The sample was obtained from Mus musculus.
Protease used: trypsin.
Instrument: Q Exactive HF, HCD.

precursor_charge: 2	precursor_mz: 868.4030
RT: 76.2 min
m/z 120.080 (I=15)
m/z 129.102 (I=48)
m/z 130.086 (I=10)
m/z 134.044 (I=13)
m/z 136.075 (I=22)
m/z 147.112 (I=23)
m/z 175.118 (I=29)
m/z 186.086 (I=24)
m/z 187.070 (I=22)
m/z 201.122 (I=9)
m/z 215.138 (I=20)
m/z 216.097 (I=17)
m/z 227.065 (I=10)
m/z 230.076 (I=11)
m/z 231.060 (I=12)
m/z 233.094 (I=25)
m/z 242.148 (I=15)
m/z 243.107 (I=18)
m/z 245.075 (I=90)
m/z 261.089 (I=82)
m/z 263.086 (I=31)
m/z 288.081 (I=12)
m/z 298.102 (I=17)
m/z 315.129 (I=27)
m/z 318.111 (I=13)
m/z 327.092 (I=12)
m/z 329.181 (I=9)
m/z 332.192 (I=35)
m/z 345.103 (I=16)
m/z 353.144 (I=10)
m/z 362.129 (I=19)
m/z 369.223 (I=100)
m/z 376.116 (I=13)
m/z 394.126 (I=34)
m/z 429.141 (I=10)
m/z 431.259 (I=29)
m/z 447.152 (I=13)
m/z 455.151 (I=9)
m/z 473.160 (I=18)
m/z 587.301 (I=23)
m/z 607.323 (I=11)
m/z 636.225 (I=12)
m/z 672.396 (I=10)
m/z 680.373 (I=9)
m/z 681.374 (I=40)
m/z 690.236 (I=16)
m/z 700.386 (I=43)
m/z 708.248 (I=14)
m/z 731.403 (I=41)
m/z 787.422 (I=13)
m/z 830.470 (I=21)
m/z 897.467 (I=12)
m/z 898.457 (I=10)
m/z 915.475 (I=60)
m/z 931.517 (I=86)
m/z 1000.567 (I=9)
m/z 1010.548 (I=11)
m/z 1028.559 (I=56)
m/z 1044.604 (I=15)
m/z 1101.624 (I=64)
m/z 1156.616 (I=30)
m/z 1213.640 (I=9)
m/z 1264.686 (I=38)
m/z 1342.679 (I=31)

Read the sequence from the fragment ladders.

The precursor ion (m/z 868.4030, charge 2+) has a neutral mass of 1734.791 Da.

y series, reading in from the C-terminus, initial value water plus a proton (19.018):
y1 134.044: +115.026 = D
y2 263.086: +129.042 = E
y3 394.126: +131.040 = M
y? 708.248: +314.122 = a gap that may be Q + W (this step gives no order)
From the last y ion to the whole peptide (MH+): 1027.55 = an open gap

b series | from N-terminus | start H+ (1.007):
b? 587.301: +586.294 = an open gap
b? 700.386: +113.085 = L/I
b? 787.422: +87.036 = S
b? 915.475: +128.053 = Q
b? 1028.559: +113.084 = L/I
b? 1156.616: +128.057 = Q
b? 1213.640: +57.024 = G
b? 1342.679: +129.039 = E
Gap between the last b ion and the whole peptide (MH+, less water): 375.11 = an open gap

Partial sequence: [gap 586.294]LSQLQGEMED. L is written for L/I.

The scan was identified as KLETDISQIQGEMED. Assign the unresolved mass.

KLETD weighs 586.296, for the gap of 586.294.
The whole peptide comes to 1734.798 Da, against 1734.791 measured.

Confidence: 0.99
Fragment annotation: 134.044 is y1 | 245.075 is y2-H2O | 263.086 is y2 | 315.129 is QGE internal | 318.111 is GEM internal | 329.181 is ISQ internal | 376.116 is y3-H2O | 394.126 is y3 | 447.152 is GEME internal | 587.301 is b5 | 607.323 is b11++ | 690.236 is y6-H2O | 700.386 is b6 | 708.248 is y6 | 787.422 is b7 | 897.467 is b8-H2O | 898.457 is b8-NH3 | 915.475 is b8 | 1000.567 is a9 | 1010.548 is b9-H2O | 1028.559 is b9 | 1156.616 is b10 | 1213.640 is b11 | 1342.679 is b12